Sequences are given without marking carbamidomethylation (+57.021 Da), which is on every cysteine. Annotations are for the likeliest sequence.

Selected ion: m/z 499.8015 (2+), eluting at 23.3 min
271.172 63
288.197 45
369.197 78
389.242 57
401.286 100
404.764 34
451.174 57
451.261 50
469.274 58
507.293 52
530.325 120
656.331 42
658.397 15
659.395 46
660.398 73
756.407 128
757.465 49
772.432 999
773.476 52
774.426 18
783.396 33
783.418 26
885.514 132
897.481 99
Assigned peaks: 271.17: y_2-NH3, 401.29: y_3, 451.26: b_4-H2O, 469.27: b_4, 530.33: y_4, 658.40: y_5, 772.43: y_6, 885.51: y_7
Leading candidate: LLNQELLR (confidence 50%) or LLNQEILR (confidence 50%)
The I/L forms fit the peaks equally well.
Neutral mass: 997.588 Da

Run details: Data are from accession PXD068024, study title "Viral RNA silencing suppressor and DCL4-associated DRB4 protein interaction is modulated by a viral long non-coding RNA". Sample organism: Nicotiana benthamiana. Agroinfiltrated leaves; biotin 200 µM for 6 h; RIPA lysis, desalting, streptavidin bead enrichment, on-bead trypsin digestion; nanoElute 2 with timsTOF Pro 2, DDA. Anti-Flag immunoprecipitation runs on Q Exactive Plus. Conditions of this sample: material: leaf; treatment: TurboID-EYFP-p14 (bait); extract: streptavidin enrichment of biotinylated proteins; dose: 200 µM biotin; time: 40 h post-infiltration plus 6 h biotin; method: timsTOF Pro 2, DDA. Protease for the digest: trypsin.